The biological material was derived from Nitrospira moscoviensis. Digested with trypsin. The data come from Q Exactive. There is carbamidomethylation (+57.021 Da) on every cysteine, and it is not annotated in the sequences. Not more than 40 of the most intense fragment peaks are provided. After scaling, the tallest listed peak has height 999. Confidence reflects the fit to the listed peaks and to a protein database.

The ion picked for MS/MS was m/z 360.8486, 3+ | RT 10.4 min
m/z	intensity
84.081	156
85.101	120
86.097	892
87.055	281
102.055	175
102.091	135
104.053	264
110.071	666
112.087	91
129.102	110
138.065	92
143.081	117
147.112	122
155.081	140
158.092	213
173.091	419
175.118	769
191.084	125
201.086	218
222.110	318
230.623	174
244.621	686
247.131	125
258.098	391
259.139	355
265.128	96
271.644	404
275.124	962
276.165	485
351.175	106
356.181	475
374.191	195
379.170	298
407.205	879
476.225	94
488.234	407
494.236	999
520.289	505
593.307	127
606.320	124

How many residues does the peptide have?
Its length is 9 residues.

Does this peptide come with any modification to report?
None to report.

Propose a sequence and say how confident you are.
HHVNVSMTR
Estimated confidence: confident

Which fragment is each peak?
mz,ion
87.055,immonium N
104.053,immonium M
110.071,immonium H
112.087,immonium R-NH3
138.065,b2²⁺
158.092,y1-NH3
175.118,y1
244.621,b4²⁺
247.131,a2
259.139,y2-NH3
275.124,b2
276.165,y2
351.175,internal HVN
356.181,b3-H2O
374.191,b3
407.205,y3
476.225,y4-H2O
488.234,b4
494.236,y4
593.307,y5

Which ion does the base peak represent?
m/z 494.236 represents y4, namely the last 4 residues (SMTR), charge 1+.

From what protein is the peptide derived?
Branched-chain-amino-acid aminotransferase (ilvE, A0A0K2GA12), residues 148 to 156.